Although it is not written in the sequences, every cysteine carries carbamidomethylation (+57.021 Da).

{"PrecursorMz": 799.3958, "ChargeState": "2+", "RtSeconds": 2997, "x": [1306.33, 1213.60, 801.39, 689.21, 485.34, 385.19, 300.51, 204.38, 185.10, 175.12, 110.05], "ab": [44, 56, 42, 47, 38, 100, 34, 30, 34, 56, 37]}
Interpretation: GGGGRPPFAPSGPGSGSR, 0.60
Measured neutral mass: 1596.777 Da
Annotation: 175.12: y1+, 801.39: y9+, 1213.60: y13+, 385.19: b5+

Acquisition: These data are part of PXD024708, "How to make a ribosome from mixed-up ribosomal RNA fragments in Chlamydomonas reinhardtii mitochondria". The sample is from Chlamydomonas reinhardtii. Protein cleavage by trypsin. Tandem mass spectra were obtained on Q Exactive.